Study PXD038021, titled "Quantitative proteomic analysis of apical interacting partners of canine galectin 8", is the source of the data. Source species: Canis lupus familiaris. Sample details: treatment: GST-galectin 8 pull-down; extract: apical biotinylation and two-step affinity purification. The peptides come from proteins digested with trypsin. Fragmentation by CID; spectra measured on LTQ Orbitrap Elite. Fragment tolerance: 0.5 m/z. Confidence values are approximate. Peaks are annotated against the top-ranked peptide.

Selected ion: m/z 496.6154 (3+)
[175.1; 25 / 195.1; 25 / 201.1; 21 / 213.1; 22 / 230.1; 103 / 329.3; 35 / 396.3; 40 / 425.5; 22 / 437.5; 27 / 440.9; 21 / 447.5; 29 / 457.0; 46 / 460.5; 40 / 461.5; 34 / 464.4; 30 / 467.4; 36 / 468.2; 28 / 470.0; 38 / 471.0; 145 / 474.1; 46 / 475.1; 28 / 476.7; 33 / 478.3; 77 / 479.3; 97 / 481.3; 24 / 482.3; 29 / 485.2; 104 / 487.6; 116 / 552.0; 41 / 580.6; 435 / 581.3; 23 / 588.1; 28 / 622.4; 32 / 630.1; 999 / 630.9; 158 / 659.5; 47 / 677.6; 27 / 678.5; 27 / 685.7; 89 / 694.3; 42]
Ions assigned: 175.1 y1 +R, 552.0 y9^2, 580.6 y10^2 +G, 630.1 y11^2 +V, 230.1 b2 +TQ, 329.3 b3 +V, 487.6 b9^2, 482.3 b5-NH3
Putative IDs:
- TQVGLIQYANKPR (99%)
Chemical formula: C66H110N20O19
Theoretical neutral mass: 1486.8256 Da
Error: -0.8 ppm
Neutral mass: 1486.824 Da